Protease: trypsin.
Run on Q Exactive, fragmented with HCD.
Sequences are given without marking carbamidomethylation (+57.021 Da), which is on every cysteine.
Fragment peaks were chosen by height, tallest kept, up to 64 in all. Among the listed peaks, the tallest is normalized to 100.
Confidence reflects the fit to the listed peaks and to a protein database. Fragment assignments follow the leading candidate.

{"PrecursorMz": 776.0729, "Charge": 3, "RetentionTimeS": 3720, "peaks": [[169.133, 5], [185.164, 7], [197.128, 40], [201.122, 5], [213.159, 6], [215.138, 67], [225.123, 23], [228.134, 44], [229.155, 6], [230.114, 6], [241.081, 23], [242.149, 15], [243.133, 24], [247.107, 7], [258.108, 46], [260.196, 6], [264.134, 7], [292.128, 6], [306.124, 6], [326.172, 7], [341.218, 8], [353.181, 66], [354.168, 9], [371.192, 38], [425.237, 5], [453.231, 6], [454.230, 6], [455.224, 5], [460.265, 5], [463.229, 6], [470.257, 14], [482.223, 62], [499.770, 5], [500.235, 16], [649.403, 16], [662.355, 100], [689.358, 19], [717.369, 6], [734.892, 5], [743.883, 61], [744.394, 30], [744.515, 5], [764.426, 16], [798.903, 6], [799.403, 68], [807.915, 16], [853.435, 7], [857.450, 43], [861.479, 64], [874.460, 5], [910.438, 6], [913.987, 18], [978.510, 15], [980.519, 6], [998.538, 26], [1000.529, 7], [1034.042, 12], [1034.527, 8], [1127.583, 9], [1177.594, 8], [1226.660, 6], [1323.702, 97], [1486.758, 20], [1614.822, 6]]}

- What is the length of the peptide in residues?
  18 residues.

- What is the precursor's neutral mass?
  Applying (m/z − 1.00728) × 3 yields 2325.197 Da.

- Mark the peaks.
  260.196 (y2+ +LK), 649.403 (y4+ +K(gg)F), 764.426 (y5+ +D), 861.479 (y6+ +P), 998.538 (y7+ +H), 499.770 (y7++), 1127.583 (y8+ +E), 1226.660 (y9+ +V), 1323.702 (y10+ +P), 662.355 (y10++), 1486.758 (y11+ +Y), 743.883 (y11++), 1614.822 (y12+ +Q), 807.915 (y12++), 857.450 (y13++ +V), 913.987 (y14++ +L), 978.510 (y15++ +E), 243.133 (b2+ +EL), 371.192 (b3+ +Q), 500.235 (b4+ +E), 980.519 (y7-H2O+), 798.903 (y12-H2O++), 799.403 (y12-NH3++), 225.123 (b2-H2O+), 353.181 (b3-H2O+), 354.168 (b3-NH3+), 482.223 (b4-H2O+), 215.138 (a2+), 169.133 (internal PV-CO), 185.164 (internal LV-CO), 197.128 (internal PV), 213.159 (internal LV), 228.134 (internal VQ), 230.114 (internal QE-CO), 242.149 (internal LQ), 258.108 (internal QE), 264.134 (internal QY-CO), 292.128 (internal QY), 326.172 (internal PVE), 341.218 (internal LVQ), 455.224 (internal PDK(gg)), 463.229 (internal PVEH), 470.257 (internal QELV)

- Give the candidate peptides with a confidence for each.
  ELQELVQYPVEHPDK(gg)FLK, probability 95%

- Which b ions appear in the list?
  b2, b3 and b4.

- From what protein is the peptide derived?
  Transitional endoplasmic reticulum ATPase (Vcp, Q01853), residues 488 to 505.

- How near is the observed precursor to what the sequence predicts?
  The calculated m/z is 776.0741, so the error is -1.6 ppm.

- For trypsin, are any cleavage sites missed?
  Zero missed sites.